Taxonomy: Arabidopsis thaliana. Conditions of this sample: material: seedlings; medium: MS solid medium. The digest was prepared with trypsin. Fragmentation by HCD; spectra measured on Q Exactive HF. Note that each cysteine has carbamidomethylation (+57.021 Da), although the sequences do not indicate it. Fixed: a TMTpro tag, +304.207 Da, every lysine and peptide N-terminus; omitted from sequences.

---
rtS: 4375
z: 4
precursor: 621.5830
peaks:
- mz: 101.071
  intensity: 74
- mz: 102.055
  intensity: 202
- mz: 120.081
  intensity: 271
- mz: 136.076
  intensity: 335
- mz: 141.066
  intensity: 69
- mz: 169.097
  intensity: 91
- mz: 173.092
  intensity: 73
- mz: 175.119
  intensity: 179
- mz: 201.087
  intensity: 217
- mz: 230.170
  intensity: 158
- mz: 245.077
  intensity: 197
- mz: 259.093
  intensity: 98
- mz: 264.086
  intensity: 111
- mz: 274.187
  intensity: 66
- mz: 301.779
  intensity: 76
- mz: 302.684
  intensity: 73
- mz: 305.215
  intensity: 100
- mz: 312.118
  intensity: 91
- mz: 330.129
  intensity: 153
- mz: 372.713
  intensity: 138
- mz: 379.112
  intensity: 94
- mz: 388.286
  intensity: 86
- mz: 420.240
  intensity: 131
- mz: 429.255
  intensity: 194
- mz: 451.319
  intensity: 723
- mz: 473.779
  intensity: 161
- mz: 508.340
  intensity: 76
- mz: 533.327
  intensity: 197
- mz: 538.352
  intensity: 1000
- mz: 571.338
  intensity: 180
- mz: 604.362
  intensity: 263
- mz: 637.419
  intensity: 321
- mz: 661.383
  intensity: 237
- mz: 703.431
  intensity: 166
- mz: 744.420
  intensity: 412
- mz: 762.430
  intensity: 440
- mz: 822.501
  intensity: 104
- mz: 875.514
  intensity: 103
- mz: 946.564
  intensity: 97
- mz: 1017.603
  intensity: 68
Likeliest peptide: DIAGTLAAEEAEDAGQVSK
Confidence: very strong
Modified residues: only the fixed ones; Calculated monoisotopic mass: 2482.3048 Da; Bonds covered: 10 of 18; Order not fixed by the main ion series: A7-A14, G15-Q16
Annotated peaks: 101.071 -> Q immonium, 102.055 -> E immonium, 173.092 -> AE-CO internal, 201.087 -> AE internal, 245.077 -> ED internal, 259.093 -> EE internal, 305.215 -> intact tag, 312.118 -> AEE-H2O internal, 330.129 -> AEE internal, 420.240 -> b(1), 451.319 -> y(1), 533.327 -> b(2), 538.352 -> y(2), 604.362 -> b(3), 637.419 -> y(3), 661.383 -> b(4), 744.420 -> b(5)-H2O, 762.430 -> b(5), 822.501 -> y(5), 875.514 -> b(6)